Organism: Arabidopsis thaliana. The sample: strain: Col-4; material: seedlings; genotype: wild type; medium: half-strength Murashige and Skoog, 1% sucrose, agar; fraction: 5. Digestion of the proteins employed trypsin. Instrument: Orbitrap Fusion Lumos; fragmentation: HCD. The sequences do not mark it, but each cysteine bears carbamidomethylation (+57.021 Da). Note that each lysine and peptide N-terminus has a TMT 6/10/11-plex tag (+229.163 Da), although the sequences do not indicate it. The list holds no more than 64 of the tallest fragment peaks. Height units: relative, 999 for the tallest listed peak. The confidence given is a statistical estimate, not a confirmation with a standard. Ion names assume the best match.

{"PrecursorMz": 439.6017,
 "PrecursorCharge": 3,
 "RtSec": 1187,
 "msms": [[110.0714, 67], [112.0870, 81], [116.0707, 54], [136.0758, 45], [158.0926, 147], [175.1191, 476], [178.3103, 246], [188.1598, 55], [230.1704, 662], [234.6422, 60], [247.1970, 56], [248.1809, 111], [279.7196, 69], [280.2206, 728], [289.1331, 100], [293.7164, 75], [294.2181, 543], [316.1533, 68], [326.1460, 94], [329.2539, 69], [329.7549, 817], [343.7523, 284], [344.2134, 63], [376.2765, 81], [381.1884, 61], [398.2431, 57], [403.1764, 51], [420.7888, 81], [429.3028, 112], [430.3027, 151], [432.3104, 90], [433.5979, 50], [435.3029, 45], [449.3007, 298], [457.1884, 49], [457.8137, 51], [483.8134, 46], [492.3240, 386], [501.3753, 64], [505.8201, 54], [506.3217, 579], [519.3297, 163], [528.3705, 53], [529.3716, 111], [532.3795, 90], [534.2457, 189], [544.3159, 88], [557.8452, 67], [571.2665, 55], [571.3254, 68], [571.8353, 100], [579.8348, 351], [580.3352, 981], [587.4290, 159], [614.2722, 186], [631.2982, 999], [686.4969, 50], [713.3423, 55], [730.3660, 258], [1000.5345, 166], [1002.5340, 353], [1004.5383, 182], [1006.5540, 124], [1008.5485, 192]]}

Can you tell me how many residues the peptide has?
The peptide has 8 residues.

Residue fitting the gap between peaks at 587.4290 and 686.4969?
Measured gap 99.0679 versus residue mass 99.0684: a match to valine (V).

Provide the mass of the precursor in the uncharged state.
Computed: 1315.783 Da. Method: (m/z − 1.00728) × 3.

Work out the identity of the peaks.
m/z 112.0870: immonium R-NH3
m/z 158.0926: y1-NH3
m/z 175.1191: y1
m/z 230.1704: cleaved tag
m/z 289.1331: y2-NH3
m/z 294.2181: b1(2+)
m/z 316.1533: y6(2+)
m/z 326.1460: int(PGGN)
m/z 343.7523: b2(2+)
m/z 403.1764: y3-NH3
m/z 420.7888: b4(2+)
m/z 433.5979: prec-H2O(3+)
m/z 449.3007: b5(2+)
m/z 457.1884: int(PGGNM)
m/z 506.3217: b6(2+)
m/z 534.2457: y5
m/z 587.4290: b1
m/z 614.2722: y6-NH3
m/z 631.2982: y6
m/z 686.4969: b2
m/z 713.3423: y7-NH3
m/z 730.3660: y7

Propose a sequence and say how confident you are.
1. KVPGGNMR - 0.99

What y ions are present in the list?
y1, y5, y6 and y7.

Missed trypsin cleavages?
1: after K1.

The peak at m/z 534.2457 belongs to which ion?
m/z 534.2457: y5, the last 5 residues (GGNMR), charge 1+.